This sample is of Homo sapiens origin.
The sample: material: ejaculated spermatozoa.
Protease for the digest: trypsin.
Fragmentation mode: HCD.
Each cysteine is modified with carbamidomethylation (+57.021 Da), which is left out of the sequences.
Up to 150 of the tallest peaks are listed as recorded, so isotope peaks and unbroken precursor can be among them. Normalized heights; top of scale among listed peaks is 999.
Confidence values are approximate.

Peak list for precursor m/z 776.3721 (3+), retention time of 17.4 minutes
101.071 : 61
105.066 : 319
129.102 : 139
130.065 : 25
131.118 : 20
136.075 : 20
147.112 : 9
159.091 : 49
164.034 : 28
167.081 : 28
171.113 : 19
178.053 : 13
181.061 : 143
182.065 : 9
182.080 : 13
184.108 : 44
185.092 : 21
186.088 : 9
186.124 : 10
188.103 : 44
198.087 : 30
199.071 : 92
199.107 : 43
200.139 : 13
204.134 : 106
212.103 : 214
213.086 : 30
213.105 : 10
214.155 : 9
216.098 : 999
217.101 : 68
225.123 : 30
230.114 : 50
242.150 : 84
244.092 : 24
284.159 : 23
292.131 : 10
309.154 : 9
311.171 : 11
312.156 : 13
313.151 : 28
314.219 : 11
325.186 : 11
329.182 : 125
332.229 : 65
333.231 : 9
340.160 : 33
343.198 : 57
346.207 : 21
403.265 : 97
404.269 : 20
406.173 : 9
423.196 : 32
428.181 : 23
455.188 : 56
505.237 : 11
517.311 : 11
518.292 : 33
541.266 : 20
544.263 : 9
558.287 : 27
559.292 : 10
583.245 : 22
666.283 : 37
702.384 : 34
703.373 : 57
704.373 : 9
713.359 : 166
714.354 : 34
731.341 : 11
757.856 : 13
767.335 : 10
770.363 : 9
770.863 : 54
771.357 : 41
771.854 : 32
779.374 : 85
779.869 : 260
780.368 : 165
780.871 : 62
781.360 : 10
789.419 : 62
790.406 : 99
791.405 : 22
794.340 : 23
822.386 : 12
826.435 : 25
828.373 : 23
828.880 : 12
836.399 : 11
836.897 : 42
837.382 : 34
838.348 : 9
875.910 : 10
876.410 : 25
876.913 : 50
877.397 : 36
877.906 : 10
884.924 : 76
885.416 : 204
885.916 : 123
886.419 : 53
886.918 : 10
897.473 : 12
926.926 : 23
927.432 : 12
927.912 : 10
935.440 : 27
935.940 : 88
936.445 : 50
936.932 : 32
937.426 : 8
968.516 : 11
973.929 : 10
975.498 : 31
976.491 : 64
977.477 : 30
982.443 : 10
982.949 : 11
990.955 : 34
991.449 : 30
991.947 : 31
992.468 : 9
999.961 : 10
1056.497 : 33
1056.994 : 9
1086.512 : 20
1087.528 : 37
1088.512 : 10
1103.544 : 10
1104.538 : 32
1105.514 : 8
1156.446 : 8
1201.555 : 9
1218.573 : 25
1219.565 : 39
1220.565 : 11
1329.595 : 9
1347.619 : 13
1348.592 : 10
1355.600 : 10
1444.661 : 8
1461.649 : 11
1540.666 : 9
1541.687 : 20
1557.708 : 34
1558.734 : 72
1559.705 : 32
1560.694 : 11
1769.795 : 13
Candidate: SQIQTPNPNQDQWSGQN(deam)AKGK
Posterior probability: 70%
Close rivals: SQIQTPNPNQDQWSGQ(deam)NAKGK (20%); SQIQTPNPNQDQ(deam)WSGQNAKGK (5%)
Too few site-determining ions to place the modification firmly.
Source protein: Semenogelin-2 (SEMG2, Q02383) | Taxon: Homo sapiens
Peak annotations for the leading candidate:
| m/z | ion |
|---|---|
| 147.11 | y1 |
| 204.13 | y2 |
| 332.23 | y3 |
| 403.27 | y4 |
| 518.29 | y5 |
| 703.37 | y7 |
| 790.41 | y8 |
| 976.49 | y9 |
| 1104.54 | y10 |
| 1219.57 | y11 |
| 1347.62 | y12 |
| 1461.65 | y13 |
| 731.34 | y13(2+) |
| 1558.73 | y14 |
| 779.87 | y14(2+) |
| 836.90 | y15(2+) |
| 1769.80 | y16 |
| 885.42 | y16(2+) |
| 935.94 | y17(2+) |
| 999.96 | y18(2+) |
| 1056.50 | y19(2+) |
| 216.10 | b2 |
| 329.18 | b3 |
| 558.29 | b5 |
| 129.10 | y1-H2O |
| 186.12 | y2-H2O |
| 314.22 | y3-H2O |
| 1086.51 | y10-H2O |
| 1087.53 | y10-NH3 |
| 544.26 | y10-NH3(2+) |
| 1201.56 | y11-H2O |
| 1329.60 | y12-H2O |
| 1444.66 | y13-NH3 |
| 1541.69 | y14-NH3 |
| 770.86 | y14-H2O(2+) |
| 828.37 | y15-NH3(2+) |
| 876.41 | y16-H2O(2+) |
| 876.91 | y16-NH3(2+) |
| 926.93 | y17-H2O(2+) |
| 990.96 | y18-H2O(2+) |
| 198.09 | b2-H2O |
| 199.07 | b2-NH3 |
| 311.17 | b3-H2O |
| 312.16 | b3-NH3 |
| 541.27 | b5-NH3 |
| 188.10 | a2 |
| 770.36 | parent-H2O(3+) |
| 171.11 | int(TP-CO) |
| 184.11 | int(PN-CO) |
| 186.09 | int(GQ) |
| 199.11 | int(TP) |
| 200.14 | int(AK) |
| 212.10 | int(PN) |
| 214.16 | int(QI-CO) |
| 230.11 | int(QT) |
| 242.15 | int(QI) |
| 244.09 | int(QD) |
| 309.15 | int(PNP) |
| 313.15 | int(TPN) |
| 325.19 | int(IQT-H2O) |
| 340.16 | int(PNQ) |
| 343.20 | int(IQT) |
| 423.20 | int(PNPN) |
| 455.19 | int(PNQD) |
| 583.25 | int(PNQDQ) |
| 666.28 | int(PNPNQD) |
| 101.07 | immonium Q |
| 159.09 | immonium W |
| 213.11 | int(PN) iso1 |
| 217.10 | b2 iso1 |
| 333.23 | y3 iso1 |
| 404.27 | y4 iso1 |
| 559.29 | b5 iso1 |
| 704.37 | y7 iso1 |
| 780.37 | y14(2+) iso1 |
| 780.87 | y14(2+) iso2 |
| 791.41 | y8 iso1 |
| 828.88 | y15-NH3(2+) iso1 |
| 885.92 | y16(2+) iso1 |
| 886.42 | y16(2+) iso2 |
| 886.92 | y16(2+) iso3 |
| 927.43 | y17-H2O(2+) iso1 |
| 936.45 | y17(2+) iso1 |
| 991.45 | y18-H2O(2+) iso1 |
| 991.95 | y18-H2O(2+) iso2 |
| 1056.99 | y19(2+) iso1 |
| 1220.57 | y11 iso1 |